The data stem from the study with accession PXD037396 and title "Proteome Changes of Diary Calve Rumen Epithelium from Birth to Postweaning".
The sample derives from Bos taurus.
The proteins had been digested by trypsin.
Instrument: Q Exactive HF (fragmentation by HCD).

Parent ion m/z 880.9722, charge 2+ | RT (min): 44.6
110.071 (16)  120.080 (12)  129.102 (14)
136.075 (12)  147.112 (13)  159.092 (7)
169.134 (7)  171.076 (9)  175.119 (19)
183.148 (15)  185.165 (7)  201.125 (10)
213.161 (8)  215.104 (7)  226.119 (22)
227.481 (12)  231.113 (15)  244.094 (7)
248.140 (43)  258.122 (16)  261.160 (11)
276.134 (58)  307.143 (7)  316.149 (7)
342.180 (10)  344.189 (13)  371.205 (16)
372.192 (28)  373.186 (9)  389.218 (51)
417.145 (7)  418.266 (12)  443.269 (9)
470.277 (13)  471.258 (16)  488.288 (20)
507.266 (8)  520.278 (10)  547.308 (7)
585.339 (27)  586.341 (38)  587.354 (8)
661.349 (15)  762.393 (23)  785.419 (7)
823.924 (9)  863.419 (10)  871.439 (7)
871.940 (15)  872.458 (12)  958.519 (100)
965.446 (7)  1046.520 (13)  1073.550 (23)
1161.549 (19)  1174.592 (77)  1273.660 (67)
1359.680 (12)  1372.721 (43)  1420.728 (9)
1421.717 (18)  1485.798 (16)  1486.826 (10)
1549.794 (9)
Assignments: 147.112: y1 +K | 418.266: y4 +GTL | 547.308: y5 +E | 661.349: y6 +N | 762.393: y7 +T | 958.519: y9 +PV | 1073.550: y10 +D | 1174.592: y11 +T | 1273.660: y12 +V | 1372.721: y13 +V | 276.134: b2 +QF | 389.218: b3 +I | 488.288: b4 +V | 587.354: b5 +V | 129.102: y1-H2O | 258.122: b2-H2O | 371.205: b3-H2O | 372.192: b3-NH3 | 470.277: b4-H2O | 471.258: b4-NH3 | 785.419: b7-H2O | 248.140: a2 | 872.458: precursor-NH3++ | 185.165: internal IV-CO | 201.125: internal VT | 213.161: internal IV | 244.094: internal NE | 261.160: internal FI | 316.149: internal VTD | 120.080: imm(F)
Best hit: QFIVVTDPVTNEGTLK
Assignment confidence: secure, 99%
Modifications: none
Mass error: -3.3 ppm
Intensity explained: 63%
Taxon: Bos taurus
Neutral mass: 1759.930 Da